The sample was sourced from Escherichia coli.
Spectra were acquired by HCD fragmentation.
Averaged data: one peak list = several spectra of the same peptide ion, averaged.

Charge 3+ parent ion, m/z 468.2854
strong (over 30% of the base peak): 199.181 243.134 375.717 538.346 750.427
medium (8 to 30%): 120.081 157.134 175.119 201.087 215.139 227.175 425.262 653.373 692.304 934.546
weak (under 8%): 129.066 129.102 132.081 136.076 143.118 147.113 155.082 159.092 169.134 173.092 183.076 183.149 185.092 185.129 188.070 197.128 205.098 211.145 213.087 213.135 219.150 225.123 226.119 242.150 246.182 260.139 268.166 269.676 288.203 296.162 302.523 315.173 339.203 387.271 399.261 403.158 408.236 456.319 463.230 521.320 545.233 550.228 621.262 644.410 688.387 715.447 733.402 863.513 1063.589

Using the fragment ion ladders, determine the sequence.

The precursor, m/z 468.2854 with charge state 3+, has neutral mass 1401.834 Da.

With water plus a proton (19.018) as the starting point, the y ladder from the C-terminus reads:
y1 175.119: +156.101 = R
y2 288.203: +113.084 = L/I
y3 425.262: +137.059 = H
y4 538.346: +113.084 = L/I
y5 653.373: +115.027 = D
y6 750.427: +97.054 = P
y7 863.513: +113.086 = L/I
y8 934.546: +71.033 = A
y9 1063.589: +129.043 = E
Spacing between the final y ion and MH+: 339.25 = an open gap

Together the steps give (339.25 Da)EALPDLHLR, with each open stretch written as its mass. Each L may be isoleucine.

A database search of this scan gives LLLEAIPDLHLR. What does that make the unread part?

- LLL: calculated 339.252, observed 339.25
Its calculated mass is 1401.834 Da, and the precursor gives 1401.834.

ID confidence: 99%
Identified fragments: 175.12 y1, 288.20 y2, 425.26 y3, 213.14 y3²⁺, 538.35 y4, 269.68 y4²⁺, 653.37 y5, 750.43 y6, 375.72 y6²⁺, 863.51 y7, 934.55 y8, 1063.59 y9, 227.18 b2, 408.24 y3-NH3, 521.32 y4-NH3, 733.40 y6-NH3, 199.18 a2, 157.13 internal-AI-CO, 173.09 internal-EA-CO, 183.08 internal-EA-H2O, 183.15 internal-IP-CO, 185.09 internal-PD-CO, 185.13 internal-AI, 201.09 internal-EA, 211.15 internal-IP, 213.09 internal-PD, 215.14 internal-LE-CO, 225.12 internal-LE-H2O, 243.13 internal-LE, 463.23 internal-PDLH